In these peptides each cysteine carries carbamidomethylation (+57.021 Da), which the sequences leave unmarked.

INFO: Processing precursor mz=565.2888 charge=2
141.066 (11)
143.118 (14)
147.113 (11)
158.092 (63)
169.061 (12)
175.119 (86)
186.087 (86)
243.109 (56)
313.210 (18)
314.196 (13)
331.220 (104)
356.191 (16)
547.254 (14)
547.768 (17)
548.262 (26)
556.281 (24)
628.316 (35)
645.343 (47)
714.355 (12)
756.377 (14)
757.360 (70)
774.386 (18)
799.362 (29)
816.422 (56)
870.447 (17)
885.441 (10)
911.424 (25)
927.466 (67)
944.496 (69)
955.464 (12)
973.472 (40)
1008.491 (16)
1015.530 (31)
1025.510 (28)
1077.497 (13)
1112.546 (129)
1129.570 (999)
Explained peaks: 158.092 (a2) | 169.061 (b2-NH3) | 175.119 (y1) | 186.087 (b2) | 243.109 (b3) | 313.210 (y2-H2O) | 314.196 (y2-NH3) | 331.220 (y2) | 356.191 (b4) | 628.316 (y5-NH3) | 645.343 (y5) | 756.377 (y6-H2O) | 757.360 (y6-NH3) | 774.386 (y6) | 799.362 (b8) | 870.447 (y7-NH3) | 927.466 (y8-NH3) | 944.496 (y8) | 955.464 (b9) | 1015.530 (y9) | 1129.570 (precursor)
Possible peptides:
1) NAGIEAQDRR (99%)
Modified residues: none | Molecular formula: C44H76N18O17 | Monoisotopic mass: 1128.5636 Da | From protein: Isoform 2 of Synaptopodin (SYNPO, Q8N3V7-2) | Taxon: Homo sapiens

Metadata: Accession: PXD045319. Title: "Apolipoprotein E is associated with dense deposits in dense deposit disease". The analysed material came from Homo sapiens. Sample details: material: laser-microdissected glomeruli (FFPE kidney biopsy); clinical group: dense deposit disease. Enzyme: trypsin.